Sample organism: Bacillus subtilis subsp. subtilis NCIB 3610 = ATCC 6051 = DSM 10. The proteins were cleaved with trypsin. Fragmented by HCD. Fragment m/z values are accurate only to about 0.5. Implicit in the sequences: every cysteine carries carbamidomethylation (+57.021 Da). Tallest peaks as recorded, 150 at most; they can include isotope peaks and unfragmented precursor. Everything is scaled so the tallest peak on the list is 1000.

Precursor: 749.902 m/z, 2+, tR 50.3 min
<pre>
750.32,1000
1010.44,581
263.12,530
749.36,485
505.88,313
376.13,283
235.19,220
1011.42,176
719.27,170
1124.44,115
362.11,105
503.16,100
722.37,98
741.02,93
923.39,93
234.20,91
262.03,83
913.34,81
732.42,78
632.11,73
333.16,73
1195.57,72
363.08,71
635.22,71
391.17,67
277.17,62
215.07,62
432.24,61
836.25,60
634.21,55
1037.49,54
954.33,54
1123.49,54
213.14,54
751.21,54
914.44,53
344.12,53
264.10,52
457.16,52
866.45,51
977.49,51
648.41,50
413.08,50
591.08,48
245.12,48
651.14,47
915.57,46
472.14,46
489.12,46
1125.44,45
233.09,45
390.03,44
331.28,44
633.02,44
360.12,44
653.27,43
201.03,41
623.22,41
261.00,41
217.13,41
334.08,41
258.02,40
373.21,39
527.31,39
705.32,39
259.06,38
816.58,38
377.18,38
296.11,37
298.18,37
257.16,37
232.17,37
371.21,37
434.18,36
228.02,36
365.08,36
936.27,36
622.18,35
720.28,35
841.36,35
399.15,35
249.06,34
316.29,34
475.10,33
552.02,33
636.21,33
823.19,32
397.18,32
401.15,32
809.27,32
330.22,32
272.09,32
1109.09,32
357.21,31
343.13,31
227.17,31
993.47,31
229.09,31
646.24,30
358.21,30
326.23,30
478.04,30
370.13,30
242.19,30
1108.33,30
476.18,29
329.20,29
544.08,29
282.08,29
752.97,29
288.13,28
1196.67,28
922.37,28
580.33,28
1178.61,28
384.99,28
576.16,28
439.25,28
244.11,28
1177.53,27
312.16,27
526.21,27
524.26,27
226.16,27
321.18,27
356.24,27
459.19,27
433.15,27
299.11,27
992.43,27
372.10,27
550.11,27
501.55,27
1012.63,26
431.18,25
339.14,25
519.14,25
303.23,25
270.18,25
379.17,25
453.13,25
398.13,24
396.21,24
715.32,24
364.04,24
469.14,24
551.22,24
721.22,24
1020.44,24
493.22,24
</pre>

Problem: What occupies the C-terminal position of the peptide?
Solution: R, arginine.

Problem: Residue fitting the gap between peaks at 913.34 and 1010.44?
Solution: The gap is 97.10, which matches proline (P), residue mass 97.05.

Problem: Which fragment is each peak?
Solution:
| m/z | ion |
|---|---|
| 653.27 | y(5) |
| 913.34 | y(7) +PY |
| 457.16 | y(7)²⁺ |
| 1010.44 | y(8) +P |
| 505.88 | y(8)²⁺ |
| 1123.49 | y(9) +L |
| 263.12 | b(2) +VY |
| 376.13 | b(3) +L |
| 635.22 | y(5)-H2O |
| 992.43 | y(8)-H2O |
| 245.12 | b(2)-H2O |
| 235.19 | a(2) |
| 741.02 | prec-H2O²⁺ |
| 377.18 | b(3) isotope |
| 914.44 | y(7) isotope |
| 1011.42 | y(8) isotope |

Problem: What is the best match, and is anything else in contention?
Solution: VYLLPPYTYVDR, 0.99

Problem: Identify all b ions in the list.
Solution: b2 and b3.

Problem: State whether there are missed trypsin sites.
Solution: There are none.